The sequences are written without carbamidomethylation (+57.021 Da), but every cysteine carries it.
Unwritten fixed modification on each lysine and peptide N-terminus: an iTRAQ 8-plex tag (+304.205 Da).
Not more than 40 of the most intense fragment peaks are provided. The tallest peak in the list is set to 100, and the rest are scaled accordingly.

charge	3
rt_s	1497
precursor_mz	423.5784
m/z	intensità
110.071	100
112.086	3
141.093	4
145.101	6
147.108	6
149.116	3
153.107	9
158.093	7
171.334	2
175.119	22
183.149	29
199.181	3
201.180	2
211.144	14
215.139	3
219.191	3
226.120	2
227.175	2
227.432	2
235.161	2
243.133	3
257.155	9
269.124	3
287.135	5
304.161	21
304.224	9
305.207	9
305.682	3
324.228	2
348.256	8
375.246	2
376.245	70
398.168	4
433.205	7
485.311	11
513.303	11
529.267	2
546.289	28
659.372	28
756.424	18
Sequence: AHPLLEER, probability 0.99
Mods: only the fixed ones | Elemental formula: C49[13C]7H93N16[15N]O16 | Monoisotopic mass: 1267.7191 Da | Cleavages seen: 7 of 7 | Order taken from the database: none
Annotated peaks:
y1	175.119
y2	304.161
y3	433.205
y4	546.289
y5	659.372
y6	756.424
b1	376.245
b2	513.303
b2 2+	257.155
b3 2+	305.682
y1-NH3	158.093
y2-NH3	287.135
y4-NH3	529.267
a1	348.256
a2	485.311
int PL-CO	183.149
int LL-CO	199.181
int PL	211.144
int LE-CO	215.139
int LL	227.175
int LE	243.133
int PLL	324.228
immonium H	110.071
immonium R-NH3	112.086

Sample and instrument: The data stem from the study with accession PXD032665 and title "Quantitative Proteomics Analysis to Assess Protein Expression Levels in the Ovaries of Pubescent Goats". The sample material stems from Capra hircus. Protein digestion was performed with trypsin. Tandem mass spectra were obtained on Q Exactive HF.